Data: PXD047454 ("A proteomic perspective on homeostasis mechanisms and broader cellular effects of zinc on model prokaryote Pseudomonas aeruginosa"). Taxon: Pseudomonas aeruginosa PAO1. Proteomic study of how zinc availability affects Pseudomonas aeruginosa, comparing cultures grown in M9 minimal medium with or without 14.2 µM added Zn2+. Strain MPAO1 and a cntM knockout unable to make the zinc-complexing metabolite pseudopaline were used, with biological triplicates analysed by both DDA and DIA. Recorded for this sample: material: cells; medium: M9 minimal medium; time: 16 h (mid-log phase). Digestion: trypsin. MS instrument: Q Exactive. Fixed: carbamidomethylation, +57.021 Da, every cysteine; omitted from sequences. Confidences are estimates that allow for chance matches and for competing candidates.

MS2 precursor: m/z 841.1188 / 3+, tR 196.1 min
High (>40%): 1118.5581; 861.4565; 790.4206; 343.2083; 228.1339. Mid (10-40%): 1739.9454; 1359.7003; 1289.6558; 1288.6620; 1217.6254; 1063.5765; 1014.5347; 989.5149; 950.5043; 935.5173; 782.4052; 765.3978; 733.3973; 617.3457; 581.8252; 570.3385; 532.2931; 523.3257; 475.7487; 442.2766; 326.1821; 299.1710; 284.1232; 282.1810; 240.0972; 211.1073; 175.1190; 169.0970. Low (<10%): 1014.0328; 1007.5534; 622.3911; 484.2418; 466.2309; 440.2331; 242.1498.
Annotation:
175.1190  y1 +R
343.2083  y3 +PA
442.2766  y4 +V
570.3385  y5 +Q
733.3973  y6 +Y
790.4206  y7 +G
861.4565  y8 +A
989.5149  y9 +Q
1118.5581  y10 +E
1217.6254  y11 +V
1288.6620  y12 +A
1359.7003  y13 +A
1739.9454  y17
228.1339  b2 +VQ
299.1710  b3 +A
782.4052  b8
1063.5765  b11 +PAL
326.1821  y3-NH3
211.1073  b2-NH3
169.0970  internal AP
242.1498  internal VAA
282.1810  internal LPA
284.1232  internal PAD
484.2418  internal PADSL
523.3257  internal PALVAA
1289.6558  y12 13C
Proposed peptide: VQAPADSLPALVAAVEQAGYQVPAR 99%
Mods: none; Calculated mass: 2520.3336 Da; Intensity explained: 81%; Protein match: P-type Cu(2+) transporter (PA3920, Q9HX93); Residues whose order the peaks leave open: V1-Q2, P4-L8, P9-L11, P23-A24